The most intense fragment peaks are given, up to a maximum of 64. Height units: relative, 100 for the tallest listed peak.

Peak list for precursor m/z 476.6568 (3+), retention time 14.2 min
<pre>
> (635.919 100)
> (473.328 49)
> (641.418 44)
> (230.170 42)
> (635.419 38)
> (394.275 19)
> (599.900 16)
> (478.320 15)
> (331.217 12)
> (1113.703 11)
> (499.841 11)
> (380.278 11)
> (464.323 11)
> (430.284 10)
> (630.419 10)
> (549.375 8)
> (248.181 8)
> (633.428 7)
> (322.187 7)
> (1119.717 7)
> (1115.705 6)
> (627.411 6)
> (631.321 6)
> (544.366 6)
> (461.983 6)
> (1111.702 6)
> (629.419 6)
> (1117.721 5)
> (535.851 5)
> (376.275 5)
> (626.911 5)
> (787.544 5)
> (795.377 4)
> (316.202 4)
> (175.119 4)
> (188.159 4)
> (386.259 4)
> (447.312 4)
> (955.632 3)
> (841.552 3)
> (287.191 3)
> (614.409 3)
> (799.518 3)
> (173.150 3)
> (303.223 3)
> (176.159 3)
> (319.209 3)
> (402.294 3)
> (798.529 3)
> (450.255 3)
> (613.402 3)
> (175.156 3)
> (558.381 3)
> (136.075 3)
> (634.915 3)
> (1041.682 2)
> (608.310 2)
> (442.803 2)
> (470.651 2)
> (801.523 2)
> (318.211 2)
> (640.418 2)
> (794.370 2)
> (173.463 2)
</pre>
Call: [+229.1629]-TVK[+229.1629]PAPK[+229.1629]
Confidence: very strong, 99%
Other possibilities: none
Modifications: a TMT 6/10/11-plex tag on the N-terminus, a TMT 6/10/11-plex tag on K3 and a TMT 6/10/11-plex tag on K7
Elemental formula: C58[13C]12H121N12[15N]3O15
Calculated mass: 1426.9480 Da
Error: +0.4 ppm
Backbone bonds with an ion: 6 of 6
Residues whose order the peaks leave open: none
Interpreted peaks:
m/z 230.17: whole tag
m/z 303.22: a(1)
m/z 331.22: b(1)
m/z 376.28: y(1)
m/z 394.28: b(3)++
m/z 402.29: a(2)
m/z 430.28: b(2)
m/z 442.80: b(4)++
m/z 470.65: precursor-H2O+++
m/z 473.33: y(2)
m/z 478.32: b(5)++
m/z 499.84: y(5)++
m/z 544.37: y(3)
m/z 549.38: y(6)++
m/z 641.42: y(4)
m/z 787.54: b(3)
m/z 955.63: b(5)

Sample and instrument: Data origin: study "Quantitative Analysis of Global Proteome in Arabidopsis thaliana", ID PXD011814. Organism: Arabidopsis thaliana. enzyme=trypsin. Run on Q Exactive, fragmented with HCD.